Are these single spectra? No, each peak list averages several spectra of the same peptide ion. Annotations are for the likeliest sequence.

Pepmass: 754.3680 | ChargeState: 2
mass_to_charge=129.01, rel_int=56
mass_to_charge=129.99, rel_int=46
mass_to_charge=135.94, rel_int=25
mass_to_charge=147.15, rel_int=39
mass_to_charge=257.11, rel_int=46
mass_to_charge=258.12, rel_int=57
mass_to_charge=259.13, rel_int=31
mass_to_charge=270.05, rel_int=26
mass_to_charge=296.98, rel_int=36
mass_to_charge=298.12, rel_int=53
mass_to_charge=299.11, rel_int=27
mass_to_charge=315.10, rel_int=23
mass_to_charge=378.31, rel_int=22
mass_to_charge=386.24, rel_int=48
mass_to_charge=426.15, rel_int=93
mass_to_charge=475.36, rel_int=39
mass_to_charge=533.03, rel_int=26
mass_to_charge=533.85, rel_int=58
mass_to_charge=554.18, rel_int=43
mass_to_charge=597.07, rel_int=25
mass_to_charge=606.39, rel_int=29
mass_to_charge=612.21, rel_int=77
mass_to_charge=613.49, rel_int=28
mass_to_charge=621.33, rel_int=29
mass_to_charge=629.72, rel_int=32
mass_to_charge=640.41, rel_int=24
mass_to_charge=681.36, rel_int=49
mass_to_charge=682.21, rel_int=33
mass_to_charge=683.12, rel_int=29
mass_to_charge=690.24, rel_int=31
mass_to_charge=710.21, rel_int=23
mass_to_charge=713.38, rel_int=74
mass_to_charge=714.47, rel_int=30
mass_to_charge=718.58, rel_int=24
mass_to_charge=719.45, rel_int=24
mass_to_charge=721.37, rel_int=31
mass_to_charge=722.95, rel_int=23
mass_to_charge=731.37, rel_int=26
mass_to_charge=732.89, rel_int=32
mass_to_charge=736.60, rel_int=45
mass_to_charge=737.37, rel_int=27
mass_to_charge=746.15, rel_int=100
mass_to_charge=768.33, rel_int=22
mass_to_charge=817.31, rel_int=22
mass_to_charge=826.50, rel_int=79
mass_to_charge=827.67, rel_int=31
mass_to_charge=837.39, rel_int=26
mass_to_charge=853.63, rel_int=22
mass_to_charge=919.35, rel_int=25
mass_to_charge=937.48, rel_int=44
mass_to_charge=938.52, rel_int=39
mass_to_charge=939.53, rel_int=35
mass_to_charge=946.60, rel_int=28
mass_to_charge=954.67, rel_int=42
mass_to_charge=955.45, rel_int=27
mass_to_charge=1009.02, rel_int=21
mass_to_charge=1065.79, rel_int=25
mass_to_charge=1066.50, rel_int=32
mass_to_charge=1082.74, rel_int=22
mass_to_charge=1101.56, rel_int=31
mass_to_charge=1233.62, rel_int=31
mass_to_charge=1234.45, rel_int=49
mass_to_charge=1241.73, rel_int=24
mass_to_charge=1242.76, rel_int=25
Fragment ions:
* 147.15 = y1
* 257.11 = y2-H2O
* 270.05 = a2
* 298.12 = b2
* 426.15 = b3
* 475.36 = y4
* 533.03 = y9-H2O++
* 554.18 = b4
* 597.07 = y10-H2O++
* 612.21 = y5
* 713.38 = y6
* 714.47 = y6 iso1
* 826.50 = y7
* 827.67 = y7 iso1
* 954.67 = y8
* 1082.74 = y9
* 1233.62 = b10
Best match: Q[Gln->pyro-Glu]WQQQLTHAEQK [very strong]
Theoretical neutral mass: 1506.7215 Da
Organism: Escherichia coli

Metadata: Sample origin: Escherichia coli. Fragmented by HCD. MS2 resolution: low (0.5 m/z tolerance).